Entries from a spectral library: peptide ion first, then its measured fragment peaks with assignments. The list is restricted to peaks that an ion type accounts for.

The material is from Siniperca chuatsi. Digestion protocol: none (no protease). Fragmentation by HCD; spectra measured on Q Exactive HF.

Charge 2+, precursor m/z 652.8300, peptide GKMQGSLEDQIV
101.071=451 <imm Q>
102.055=515 <imm E>
104.053=267 <imm M>
118.087=271 <y1>
169.097=234 <b2-NH3>
186.124=600 <b2>
231.170=492 <y2>
240.134=247 <internal-GSL-H2O>
258.145=240 <internal-GSL>
445.225=224 <b4>
473.718=192 <b9++>
702.361=246 <b7>
831.399=283 <b8>
946.432=274 <b9>
1056.480=183 <b10-H2O>
1057.461=199 <b10-NH3>
1074.488=1000 <b10>
P(correct): 99%

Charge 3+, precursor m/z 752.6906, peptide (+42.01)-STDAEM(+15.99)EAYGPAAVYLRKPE
102.055=344 <a1>
104.053=164 <imm M>
130.050=343 <b1>
136.076=674 <imm Y>
159.076=161 <internal-DA-CO>
169.097=166 <internal-PA>
173.092=180 <internal-AE-CO>
187.072=186 <internal-DA>
187.108=442 <y3++>
199.072=187 <internal-TD-H2O>
201.087=303 <internal-AE>
213.087=855 <b2-H2O>
217.082=927 <internal-TD>
226.119=194 <internal-GPA>
240.135=162 <internal-PAA>
245.113=847 <y2>
277.086=554 <internal-EM(+15.99)>
288.119=272 <internal-TDA>
297.156=145 <internal-GPAA>
316.114=163 <internal-DAE>
328.114=831 <b3-H2O>
346.125=1000 <b3>
348.122=576 <internal-AEM(+15.99)>
373.208=146 <y3>
399.150=206 <b4-H2O>
417.161=607 <b4>
477.166=145 <internal-AEM(+15.99)E>
529.310=277 <y4>
546.204=189 <b5>
572.330=534 <y10++>
600.841=958 <y11++>
642.397=277 <y5>
682.373=715 <y12++>
717.890=572 <y13++>
782.412=403 <y14++>
805.457=808 <y6>
823.930=172 <y15-CH4SO++>
855.931=357 <y15++>
888.455=161 <y16-CH4SO++>
904.527=496 <y7>
920.457=197 <y16++>
975.562=345 <y8>
1143.654=387 <y10>
1200.675=537 <y11>
1363.739=235 <y12>
P(correct): 99%

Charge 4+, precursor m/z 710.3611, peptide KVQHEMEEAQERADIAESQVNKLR
101.071=432 <imm Q>
102.055=447 <imm E>
110.072=215 <imm H>
175.119=328 <y1>
201.087=172 <internal-EA>
216.098=346 <internal-SQ>
243.145=330 <internal-NK>
288.202=161 <y2>
315.207=161 <y5++>
356.228=174 <b3>
416.297=199 <y3>
422.753=696 <y7++>
530.341=978 <y4>
561.259=226 <b14+++>
609.995=160 <y16+++>
629.409=811 <y5>
705.865=407 <prec-H2O++++>
706.107=1000 <prec-NH3++++>
706.355=971 <prec-NH3++++ 13C>
757.469=246 <y6>
828.399=558 <y21+++>
841.384=594 <b14++>
844.501=425 <y7>
897.927=482 <b15++>
933.444=661 <b16++>
997.967=638 <b17++>
1032.480=251 <b18-H2O++>
1041.475=175 <b18++>
1105.512=215 <b19++>
P(correct): 99%